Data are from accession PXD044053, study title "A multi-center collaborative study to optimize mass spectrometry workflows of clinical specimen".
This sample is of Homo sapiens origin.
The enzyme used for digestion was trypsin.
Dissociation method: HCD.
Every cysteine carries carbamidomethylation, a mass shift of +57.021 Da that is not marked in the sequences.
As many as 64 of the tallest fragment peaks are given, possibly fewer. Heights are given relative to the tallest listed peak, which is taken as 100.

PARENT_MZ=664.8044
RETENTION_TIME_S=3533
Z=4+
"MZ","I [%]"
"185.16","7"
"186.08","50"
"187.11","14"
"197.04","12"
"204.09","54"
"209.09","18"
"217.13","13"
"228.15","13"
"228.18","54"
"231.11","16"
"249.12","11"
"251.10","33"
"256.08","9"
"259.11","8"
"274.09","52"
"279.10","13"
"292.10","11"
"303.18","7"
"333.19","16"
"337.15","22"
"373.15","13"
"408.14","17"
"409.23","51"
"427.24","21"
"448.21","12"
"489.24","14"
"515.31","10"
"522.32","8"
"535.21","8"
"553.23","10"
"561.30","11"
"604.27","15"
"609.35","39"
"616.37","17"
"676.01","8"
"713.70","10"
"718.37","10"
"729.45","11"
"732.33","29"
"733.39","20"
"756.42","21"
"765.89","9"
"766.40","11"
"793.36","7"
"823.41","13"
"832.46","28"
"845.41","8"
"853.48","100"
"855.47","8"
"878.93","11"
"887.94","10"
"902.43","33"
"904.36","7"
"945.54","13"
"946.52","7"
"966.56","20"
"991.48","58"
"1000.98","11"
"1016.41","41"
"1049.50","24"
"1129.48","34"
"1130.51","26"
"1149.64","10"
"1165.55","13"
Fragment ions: -
Proposed peptide: unassigned
Measured neutral mass: 2655.188 Da